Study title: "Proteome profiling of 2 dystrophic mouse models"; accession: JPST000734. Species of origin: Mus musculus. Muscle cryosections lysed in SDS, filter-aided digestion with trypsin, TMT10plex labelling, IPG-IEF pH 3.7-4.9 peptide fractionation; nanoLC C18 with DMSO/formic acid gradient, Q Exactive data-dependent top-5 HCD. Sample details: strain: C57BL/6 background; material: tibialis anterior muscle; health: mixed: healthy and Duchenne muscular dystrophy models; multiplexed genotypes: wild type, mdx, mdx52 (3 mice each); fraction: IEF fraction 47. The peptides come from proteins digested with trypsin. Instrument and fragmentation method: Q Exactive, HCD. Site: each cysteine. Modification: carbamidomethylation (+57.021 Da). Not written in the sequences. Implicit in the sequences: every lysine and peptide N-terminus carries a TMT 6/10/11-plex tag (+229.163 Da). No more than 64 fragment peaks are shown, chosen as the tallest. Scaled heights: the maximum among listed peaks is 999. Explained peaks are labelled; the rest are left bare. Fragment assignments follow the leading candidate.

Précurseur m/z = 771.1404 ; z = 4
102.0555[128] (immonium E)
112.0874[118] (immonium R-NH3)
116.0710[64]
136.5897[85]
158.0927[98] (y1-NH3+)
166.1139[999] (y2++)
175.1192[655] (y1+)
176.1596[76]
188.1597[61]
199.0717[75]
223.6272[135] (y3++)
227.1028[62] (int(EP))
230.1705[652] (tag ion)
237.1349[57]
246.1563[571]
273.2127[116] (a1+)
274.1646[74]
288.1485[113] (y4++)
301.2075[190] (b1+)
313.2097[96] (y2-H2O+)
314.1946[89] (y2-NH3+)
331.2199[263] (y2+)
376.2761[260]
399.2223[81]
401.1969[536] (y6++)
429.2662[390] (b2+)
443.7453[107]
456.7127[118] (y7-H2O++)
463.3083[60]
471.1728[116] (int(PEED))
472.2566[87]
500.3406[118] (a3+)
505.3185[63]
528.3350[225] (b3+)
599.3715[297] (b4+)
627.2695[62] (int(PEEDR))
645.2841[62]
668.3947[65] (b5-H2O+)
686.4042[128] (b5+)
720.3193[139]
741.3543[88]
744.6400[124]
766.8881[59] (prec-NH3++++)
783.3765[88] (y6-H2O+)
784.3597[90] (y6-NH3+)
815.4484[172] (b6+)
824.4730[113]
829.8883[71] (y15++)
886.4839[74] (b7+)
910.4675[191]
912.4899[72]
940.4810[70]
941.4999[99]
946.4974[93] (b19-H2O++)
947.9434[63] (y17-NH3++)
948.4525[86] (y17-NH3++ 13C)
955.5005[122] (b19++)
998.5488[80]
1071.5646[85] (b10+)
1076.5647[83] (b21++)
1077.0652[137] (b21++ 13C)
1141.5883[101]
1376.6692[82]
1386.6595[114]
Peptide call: AQVASEAGAGVPRPSGASSLEEPEEDRR, 99%
Chemical formula: C124[13C]4H210N39[15N]O48
Calculated monoisotopic mass: 3080.5326 Da
Precursor mass error: -0.0 ppm
Intensity explained: 70%
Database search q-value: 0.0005